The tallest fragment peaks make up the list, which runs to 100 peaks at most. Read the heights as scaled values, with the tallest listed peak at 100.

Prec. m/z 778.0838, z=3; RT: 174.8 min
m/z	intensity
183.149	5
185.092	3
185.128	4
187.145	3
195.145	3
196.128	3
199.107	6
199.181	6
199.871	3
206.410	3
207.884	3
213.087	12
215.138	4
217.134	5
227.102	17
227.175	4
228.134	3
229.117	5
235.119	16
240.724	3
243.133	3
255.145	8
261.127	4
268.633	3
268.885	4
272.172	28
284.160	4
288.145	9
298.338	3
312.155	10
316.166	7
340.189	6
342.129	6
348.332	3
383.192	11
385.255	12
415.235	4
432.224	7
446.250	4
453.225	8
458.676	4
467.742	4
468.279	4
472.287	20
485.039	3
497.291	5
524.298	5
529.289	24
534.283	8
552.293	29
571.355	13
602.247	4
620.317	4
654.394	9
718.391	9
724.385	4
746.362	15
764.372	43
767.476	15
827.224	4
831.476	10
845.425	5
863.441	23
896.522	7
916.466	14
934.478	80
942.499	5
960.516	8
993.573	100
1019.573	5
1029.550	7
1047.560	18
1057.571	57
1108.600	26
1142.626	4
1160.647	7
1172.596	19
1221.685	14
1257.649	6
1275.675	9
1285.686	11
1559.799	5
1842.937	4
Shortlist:
  HPAFVPDVAIIDPELM[Oxidation]VSLPR	confident
Mods: oxidation on M16
Elemental formula: C107H170N26O30S
Precursor error: -0.1 ppm
Matched intensity: 90%
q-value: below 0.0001
Measured neutral mass: 2331.230 Da
Matched peaks: y9-CH4SO (993.573), b9 (934.478), y9 (1057.571), b7 (764.372), b5 (552.293), y2 (272.172), y10-CH4SO (1108.600), y9 2+ (529.289), b8 (863.441), y4 (472.287), y10 (1172.596), b10 (1047.560), int(PE) (227.102), b2 (235.119), b7-H2O (746.362), y7-CH4SO (767.476), y11-CH4SO (1221.685), b9-H2O (916.466), y5 (571.355), int(PD) (213.087), y3 (385.255), y11 (1285.686), int(PDVA) (383.192), y7 (831.476), int(VPD) (312.155), y6 (718.391), b3-H2O (288.145), y6-CH4SO (654.394), b12 (1275.675), y8 (960.516), b4 (453.225), b5-H2O (534.283), y2-NH3 (255.145), int(PAF) (316.166), y8-CH4SO (896.522), b10-H2O (1029.550), b11 (1160.647), b8 2+ (432.224), int(DPE) (342.129), int(PEL) (340.189), int(PE-CO) (199.107), int(II-CO) (199.181), y9-CH4SO 2+ (497.291), a10 (1019.573), b8-H2O (845.425), y8-H2O (942.499), int(ID) (229.117), a5 (524.298), int(II) (227.175), b11-H2O (1142.626), int(PAFV) (415.235), int(EL-CO) (215.138), b9 2+ (467.742), int(AI) (185.128), int(LM[Oxidation]) (261.127), b17-H2O (1842.937), y4-NH3 2+ (228.134), int(EL) (243.133), int(PD-CO) (185.092)

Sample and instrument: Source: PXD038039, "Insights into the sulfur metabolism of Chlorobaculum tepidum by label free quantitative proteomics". Taxonomy: Chlorobaculum tepidum TLS. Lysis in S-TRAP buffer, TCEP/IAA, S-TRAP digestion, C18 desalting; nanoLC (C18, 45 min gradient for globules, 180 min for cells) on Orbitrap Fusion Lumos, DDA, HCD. Sample conditions: material: whole cell lysate; time: 40 hours post incubation. Digested with trypsin. Spectra were acquired by HCD fragmentation.